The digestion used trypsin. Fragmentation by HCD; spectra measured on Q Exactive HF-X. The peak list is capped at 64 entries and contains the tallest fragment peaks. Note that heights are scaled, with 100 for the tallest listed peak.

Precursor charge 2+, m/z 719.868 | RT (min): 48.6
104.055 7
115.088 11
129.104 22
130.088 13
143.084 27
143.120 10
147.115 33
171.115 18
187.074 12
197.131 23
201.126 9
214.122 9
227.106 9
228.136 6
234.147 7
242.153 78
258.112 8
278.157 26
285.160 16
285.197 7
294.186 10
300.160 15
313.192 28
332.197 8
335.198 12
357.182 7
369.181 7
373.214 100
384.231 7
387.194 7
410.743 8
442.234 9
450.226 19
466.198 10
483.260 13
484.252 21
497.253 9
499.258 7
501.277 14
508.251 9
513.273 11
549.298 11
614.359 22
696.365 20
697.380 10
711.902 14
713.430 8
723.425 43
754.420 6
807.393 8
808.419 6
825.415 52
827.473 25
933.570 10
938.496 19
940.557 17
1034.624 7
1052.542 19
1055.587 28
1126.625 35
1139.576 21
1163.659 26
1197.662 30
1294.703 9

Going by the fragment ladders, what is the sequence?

The precursor at m/z 719.868, charge 2+, has a neutral mass of 1437.721 Da.

y-ion series, C-terminus onward, starting at 19.018 (water plus a proton):
y1 147.115: +128.097 = K
y2 234.147: +87.032 = S
y3 335.198: +101.051 = T
y4 450.226: +115.028 = D
y5 549.298: +99.072 = V
y6 696.365: +147.067 = F
y7 825.415: +129.050 = E
y8 938.496: +113.081 = L/I
y9 1052.542: +114.046 = N
y10 1139.576: +87.034 = S
Interval from the last y ion to the full peptide (MH+): 299.15 = tentatively L/I + W, order unknown

b series (read from the N-terminus; start 1.007, a proton):
b? 187.074: +186.067 = tentatively W, or A + D, or E + G, order unknown
b? 300.160: +113.086 = L/I
b? 387.194: +87.034 = S

Putting the steps together: [186.067 Da]LSNLEFVDTSK. This is not a full sequence. L = Leu or Ile.

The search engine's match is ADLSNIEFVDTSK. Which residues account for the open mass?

186.067: AD, 186.064 by calculation
Total: 1437.699 Da calculated, 1437.721 Da from the precursor.

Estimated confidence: 0.99
Matched peaks:
| m/z | ion |
|---|---|
| 129.104 | y1-H2O |
| 130.088 | y1-NH3 |
| 147.115 | y1 |
| 187.074 | b2 |
| 234.147 | y2 |
| 300.160 | b3 |
| 335.198 | y3 |
| 357.182 | NIE internal |
| 369.181 | b4-H2O |
| 387.194 | b4 |
| 450.226 | y4 |
| 549.298 | y5 |
| 696.365 | y6 |
| 807.393 | y7-H2O |
| 825.415 | y7 |
| 938.496 | y8 |
| 1052.542 | y9 |
| 1139.576 | y10 |
Likely interfering peptide: AAVAADLNVLQPEK (2+), giving b2 143.084, b3 242.153, b4 313.192, y3 373.214, b5 384.231, b6 499.258, y4 501.277, y5 614.359, y6 713.430, y7 827.473, y8 940.557, y9 1055.587, y10 1126.625, b12 1163.659, y11 1197.662